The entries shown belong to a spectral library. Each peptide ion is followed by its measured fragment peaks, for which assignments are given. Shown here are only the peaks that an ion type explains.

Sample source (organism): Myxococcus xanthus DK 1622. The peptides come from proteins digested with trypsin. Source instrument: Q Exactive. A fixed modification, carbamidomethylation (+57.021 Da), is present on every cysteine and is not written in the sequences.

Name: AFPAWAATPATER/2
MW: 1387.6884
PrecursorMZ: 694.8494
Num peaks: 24
120.08 46 F immonium
141.10 44 internal-PA-CO
159.09 56 W immonium
169.10 69 internal-PA
175.12 19 y1
191.12 32 a2
219.11 17 b2
258.12 15 internal-AW
316.17 23 b3
329.16 8 y6-NH3++
355.18 42 internal-PAW
387.20 10 b4
426.21 35 internal-PAWA
493.24 7 y9-NH3++
497.25 17 internal-PAWAA
556.27 6 y5-NH3
573.30 58 y5
585.80 18 y11++
674.35 41 y6
745.38 83 y7
816.42 100 y8
1002.50 73 y9
1073.54 26 y10
1170.60 23 y11
Confidence in the match: 99%

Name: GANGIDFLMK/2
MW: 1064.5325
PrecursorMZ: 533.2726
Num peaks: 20
84.08 20 K-NH3 immonium
86.10 100 L/I immonium
87.06 41 N immonium
88.04 9 D immonium
101.07 71 a2
104.05 11 M immonium
120.08 29 F immonium
129.07 40 b2
129.10 47 y1-H2O
130.09 15 y1-NH3
147.11 38 y1
278.15 35 y2
376.19 14 internal-IDF
391.24 17 y3
538.30 15 y4
653.33 37 y5
766.42 10 y6
823.43 17 y7
920.46 8 y8-NH3
937.48 5 y8
Confidence in the match: 99%

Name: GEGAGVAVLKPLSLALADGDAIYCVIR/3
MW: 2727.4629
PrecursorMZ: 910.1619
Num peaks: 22
187.07 16 b2
201.12 9 internal-LS
244.09 32 b3
270.18 8 internal-VAV
285.16 9 internal-GAGV
287.13 12 a4
288.20 18 y2
315.13 9 b4
453.21 16 b6-H2O
524.24 11 b7-H2O
542.26 13 b7
547.30 15 y4
641.32 15 b8
710.36 87 y5
754.41 13 b9
823.45 40 y6
894.49 50 y7
1009.52 15 y8
1066.53 74 y9
1181.56 100 y10
1252.60 80 y11
1365.69 17 y12
Confidence in the match: 99%

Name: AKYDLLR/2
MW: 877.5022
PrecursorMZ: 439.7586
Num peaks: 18
84.08 49 K-NH3 immonium
86.10 37 L/I immonium
101.11 3 K immonium
136.08 12 Y immonium
158.09 4 y1-NH3
175.12 26 y1
183.11 8 b2-NH3
200.14 23 b2
271.18 5 y2-NH3
288.20 4 y2
345.19 3 b3-H2O
363.20 5 b3
392.18 5 internal-YDL
395.72 7 y6-NH3++
401.29 27 y3
404.24 16 y6++
516.31 26 y4
679.38 100 y5
Confidence in the match: 99%

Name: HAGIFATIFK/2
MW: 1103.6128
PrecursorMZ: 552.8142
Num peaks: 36
84.08 18 K-NH3 immonium
86.10 58 L/I immonium
101.11 2 K immonium
110.07 100 H immonium
120.08 38 F immonium
129.10 27 y1-H2O
130.09 14 y1-NH3
143.12 3 internal-GI-CO
147.11 26 y1
171.11 2 internal-GI
181.11 26 a2
209.10 47 b2
215.14 2 internal-TI
248.11 4 b3-H2O
266.12 5 b3
276.17 5 y2-H2O
294.18 25 y2
318.18 2 internal-GIF
340.68 4 b7-H2O++
351.21 5 a4
379.21 7 b4
389.22 3 internal-AGIF
407.26 5 y3
508.32 4 y4
526.28 5 b5
543.81 2 p-H2O++
579.35 3 y5
597.32 5 b6
680.35 14 b7-H2O
698.36 12 b7
726.42 4 y6
783.45 2 a8
793.44 6 b8-H2O
811.45 5 b8
896.52 12 y8
967.56 10 y9
Confidence in the match: 99%

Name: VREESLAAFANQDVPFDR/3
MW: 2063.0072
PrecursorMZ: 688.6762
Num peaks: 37
157.13 10 internal-LA-CO
175.12 49 y1
185.13 13 internal-LA
186.09 7 internal-AN
197.13 6 internal-VP
201.12 8 internal-SL
219.11 8 y3++
243.11 9 internal-NQ
244.09 21 internal-QD
267.64 13 y4++
290.15 7 y2
358.13 7 internal-NQD
393.21 7 b7++
428.73 10 b8++
437.22 8 y3
517.24 8 y4-NH3
534.27 100 y4
601.29 6 b5
633.34 43 y5
714.38 14 b6
748.36 35 y6
757.42 6 a7
785.42 36 b7
828.46 12 a8
856.45 87 b8
876.42 15 y7
973.44 8 y8-NH3
975.53 10 a9
990.46 25 y8
1003.52 29 b9
1044.47 9 y9-NH3
1046.56 10 a10
1061.50 12 y9
1074.56 14 b10
1188.60 7 b11
1189.60 8 b11 isotope
1191.55 7 y10-NH3
Confidence in the match: 99%